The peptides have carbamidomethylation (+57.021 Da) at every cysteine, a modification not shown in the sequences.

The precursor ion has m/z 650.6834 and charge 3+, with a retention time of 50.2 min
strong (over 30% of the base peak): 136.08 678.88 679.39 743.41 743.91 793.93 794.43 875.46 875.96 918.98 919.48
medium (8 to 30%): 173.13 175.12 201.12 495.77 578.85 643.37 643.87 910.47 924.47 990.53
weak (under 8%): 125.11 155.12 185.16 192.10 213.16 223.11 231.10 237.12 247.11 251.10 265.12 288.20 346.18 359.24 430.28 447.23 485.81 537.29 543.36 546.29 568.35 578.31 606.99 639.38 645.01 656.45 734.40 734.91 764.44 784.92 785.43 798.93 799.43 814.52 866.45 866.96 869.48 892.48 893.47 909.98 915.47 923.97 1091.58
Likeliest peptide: LSYTEAEGERSALLAAIR
P(correct): 0.99
Elemental formula: C84H140N24O29 | Precursor mass error: +3.4 ppm | Intensity explained: 88% | Bonds covered: 15 of 17 | Protein: Protein cordon-bleu (COBL, O75128) | Position in protein: 1141-1158 | Organism: Homo sapiens
Peak identities: 136.08 Imm-Y | 173.13 a2 | 175.12 y1 | 201.12 b2 | 223.11 internal SY-CO | 231.10 internal TE | 237.12 internal YT-CO | 247.11 internal YT-H2O | 251.10 internal SY | 265.12 internal YT | 288.20 y2 | 346.18 b3-H2O | 359.24 y3 | 430.28 y4 | 447.23 b4-H2O | 485.81 y9++ | 543.36 y5 | 578.85 y11++ | 643.37 y12++ | 643.87 y12++ isotope | 645.01 precursor-NH3+++ | 656.45 y6 | 678.88 y13++ | 679.39 y13++ isotope | 734.40 y14-H2O++ | 743.41 y14++ | 743.91 y14++ isotope | 784.92 y15-H2O++ | 793.93 y15++ | 794.43 y15++ isotope | 814.52 y8 | 866.45 y16-H2O++ | 866.96 y16-NH3++ | 875.46 y16++ | 875.96 y16++ isotope | 909.98 y17-H2O++ | 910.47 y17-NH3++ | 918.98 y17++ | 919.48 y17++ isotope

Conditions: Species: Homo sapiens. Protein digestion was performed with trypsin. MS2 fragmentation method: HCD.